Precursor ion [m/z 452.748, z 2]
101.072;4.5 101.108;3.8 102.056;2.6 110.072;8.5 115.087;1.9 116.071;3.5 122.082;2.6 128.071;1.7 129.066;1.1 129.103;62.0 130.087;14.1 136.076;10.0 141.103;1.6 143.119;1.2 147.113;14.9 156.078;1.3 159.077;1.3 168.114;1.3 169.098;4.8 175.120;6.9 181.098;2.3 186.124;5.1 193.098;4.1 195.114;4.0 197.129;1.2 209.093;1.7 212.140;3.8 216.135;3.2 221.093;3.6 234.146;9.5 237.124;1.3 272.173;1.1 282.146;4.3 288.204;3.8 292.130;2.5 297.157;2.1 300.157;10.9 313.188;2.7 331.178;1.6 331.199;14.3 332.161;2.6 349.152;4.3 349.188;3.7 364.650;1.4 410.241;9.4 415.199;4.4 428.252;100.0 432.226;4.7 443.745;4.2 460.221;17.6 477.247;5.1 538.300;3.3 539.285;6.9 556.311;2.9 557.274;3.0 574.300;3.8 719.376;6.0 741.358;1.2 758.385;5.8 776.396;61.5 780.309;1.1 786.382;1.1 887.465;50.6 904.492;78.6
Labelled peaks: 101.072 is imm. Q | 101.108 is a_1 | 129.103 is y_1-H2O | 130.087 is y_1-NH3 | 136.076 is imm. Y | 147.113 is y_1 | 168.114 is b_2-H2O | 169.098 is b_2-NH3 | 186.124 is b_2 | 193.098 is int GY-CO | 195.114 is int PP | 216.135 is y_2-H2O | 221.093 is int GY | 234.146 is y_2 | 282.146 is int PPS | 292.130 is int YQ | 313.188 is y_3-H2O | 331.178 is b_3-H2O | 331.199 is y_3 | 332.161 is b_3-NH3 | 349.152 is int GYQ | 349.188 is b_3 | 410.241 is y_4-H2O | 428.252 is y_4 | 443.745 is prec-H2O++ | 460.221 is b_4-NH3 | 477.247 is b_4 | 538.300 is y_5-H2O | 539.285 is y_5-NH3 | 556.311 is y_5 | 557.274 is b_5-NH3 | 574.300 is b_5 | 719.376 is y_6 | 741.358 is b_7-NH3 | 758.385 is b_7 | 776.396 is y_7 | 904.492 is prec
Possible identities:
- KGYQPPSK (very strong, 99%)
Modifications: none | Molecular formula: C41H65N11O12 | Theoretical neutral mass: 903.4814 Da | Share of listed intensity explained: 80% | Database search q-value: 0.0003 | Residues whose order the peaks leave open: none

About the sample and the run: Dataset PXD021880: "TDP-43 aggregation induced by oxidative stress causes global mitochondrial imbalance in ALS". Source species: Mus musculus. The peptides come from proteins digested with trypsin. Measured on Q Exactive HF. Fragments with a clear isotope pattern were recalculated as singly charged ions.